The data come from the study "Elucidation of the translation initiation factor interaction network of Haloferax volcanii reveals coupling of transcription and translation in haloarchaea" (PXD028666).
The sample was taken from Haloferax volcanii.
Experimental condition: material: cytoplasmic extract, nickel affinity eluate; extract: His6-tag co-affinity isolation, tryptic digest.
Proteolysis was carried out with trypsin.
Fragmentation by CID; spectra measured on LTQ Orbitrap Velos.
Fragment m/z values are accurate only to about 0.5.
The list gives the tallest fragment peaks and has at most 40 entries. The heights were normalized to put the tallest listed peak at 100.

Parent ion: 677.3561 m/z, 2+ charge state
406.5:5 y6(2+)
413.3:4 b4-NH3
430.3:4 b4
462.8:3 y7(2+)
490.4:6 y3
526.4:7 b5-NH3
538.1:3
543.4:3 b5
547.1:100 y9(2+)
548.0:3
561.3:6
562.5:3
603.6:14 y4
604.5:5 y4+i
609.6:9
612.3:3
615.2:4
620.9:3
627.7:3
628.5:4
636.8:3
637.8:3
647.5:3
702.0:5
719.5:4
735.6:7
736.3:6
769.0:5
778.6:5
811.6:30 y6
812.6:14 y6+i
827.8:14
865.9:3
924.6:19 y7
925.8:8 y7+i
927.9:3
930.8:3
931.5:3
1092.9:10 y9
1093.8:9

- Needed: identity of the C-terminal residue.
  Arginine [R].

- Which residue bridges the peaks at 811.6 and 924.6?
  The residue mass of leucine or isoleucine (L/I) is 113.1, which matches the gap of 113.0.

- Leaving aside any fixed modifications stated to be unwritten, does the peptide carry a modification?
  The answer is no.

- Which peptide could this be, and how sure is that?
  FNPAIHALWER (prob. 99%)

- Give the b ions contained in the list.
  b4 and b5.

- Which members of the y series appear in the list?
  y3, y4, y6, y7 and y9.

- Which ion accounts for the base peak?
  At m/z 547.1 the ion is y9(2+), which denotes the last 9 residues (PAIHALWER), charge 2+.